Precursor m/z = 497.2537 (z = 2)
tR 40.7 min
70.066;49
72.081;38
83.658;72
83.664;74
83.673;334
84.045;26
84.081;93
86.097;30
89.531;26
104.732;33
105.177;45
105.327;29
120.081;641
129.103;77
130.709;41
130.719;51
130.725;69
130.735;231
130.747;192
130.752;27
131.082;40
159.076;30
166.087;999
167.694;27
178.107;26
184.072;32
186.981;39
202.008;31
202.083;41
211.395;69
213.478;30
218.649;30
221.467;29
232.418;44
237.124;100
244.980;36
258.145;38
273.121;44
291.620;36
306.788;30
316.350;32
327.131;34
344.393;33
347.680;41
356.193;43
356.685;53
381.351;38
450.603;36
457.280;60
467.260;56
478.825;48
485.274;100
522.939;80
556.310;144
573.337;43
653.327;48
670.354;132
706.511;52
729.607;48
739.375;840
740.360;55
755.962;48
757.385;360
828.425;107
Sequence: KEQVANSAF, probability 0.99
PTMs: none | Formula: C43H68N12O15 | Error: +0.1 ppm | Bond coverage: 6 of 8 | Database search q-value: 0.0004 | Measured neutral mass: 992.493 Da | Residues the ladder does not order: K1-E2, Q3-V4
Explained peaks: immonium V = 72.081; immonium E-H2O = 84.045; immonium K-NH3 = 84.081; immonium F = 120.081; internal SA-CO = 131.082; internal SA = 159.076; y1 = 166.087; internal NS-H2O = 184.072; internal NS = 202.083; y2 = 237.124; b2 = 258.145; internal ANS = 273.121; a4 = 457.280; b4-H2O = 467.260; b4 = 485.274; b5 = 556.310; b6-NH3 = 653.327; b6 = 670.354; b7-H2O = 739.375; b7-NH3 = 740.360; b7 = 757.385; b8 = 828.425

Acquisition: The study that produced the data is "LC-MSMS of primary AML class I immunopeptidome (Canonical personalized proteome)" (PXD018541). In terms of species, the sample is from Homo sapiens. The sample: material: xenograft tumor from NSG mouse; clinical group: acute myeloid leukemia; extract: MHC class I peptides. There was no protease digestion in this experiment. Data were collected on Q Exactive HF.